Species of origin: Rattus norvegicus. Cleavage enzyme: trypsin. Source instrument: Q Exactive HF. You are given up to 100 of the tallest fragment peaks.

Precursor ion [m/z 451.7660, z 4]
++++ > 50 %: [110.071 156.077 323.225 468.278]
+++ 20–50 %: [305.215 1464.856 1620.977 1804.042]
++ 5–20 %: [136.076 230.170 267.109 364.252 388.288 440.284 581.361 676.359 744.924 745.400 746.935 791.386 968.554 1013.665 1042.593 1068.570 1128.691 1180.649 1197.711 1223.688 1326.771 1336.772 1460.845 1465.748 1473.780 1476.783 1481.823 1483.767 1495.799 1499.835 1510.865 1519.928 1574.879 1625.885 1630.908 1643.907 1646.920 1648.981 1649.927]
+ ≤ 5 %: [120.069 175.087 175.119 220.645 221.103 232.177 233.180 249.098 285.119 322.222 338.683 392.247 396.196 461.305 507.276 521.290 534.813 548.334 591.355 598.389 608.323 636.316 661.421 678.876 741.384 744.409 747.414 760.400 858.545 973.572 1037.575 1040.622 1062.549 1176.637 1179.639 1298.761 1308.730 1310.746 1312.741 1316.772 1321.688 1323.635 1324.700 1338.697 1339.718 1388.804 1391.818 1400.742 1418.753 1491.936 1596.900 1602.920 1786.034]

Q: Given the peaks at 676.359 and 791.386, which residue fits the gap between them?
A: The spacing of 115.027 matches aspartate (D), whose residue mass is 115.027.

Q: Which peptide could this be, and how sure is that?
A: (tmtpro)-NGAEDIK(tmtpro)RHR
Assignment confidence: 95%

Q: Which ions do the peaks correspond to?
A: 175.119: y1, 468.278: y3, 1013.665: y5, 1128.691: y6, 676.359: b4, 791.386: b5, 1336.772: b7, 746.935: b8++, 1804.042: parent, 661.421: int DIK(tmtpro), 110.071: immonium H, 305.215: cleaved tag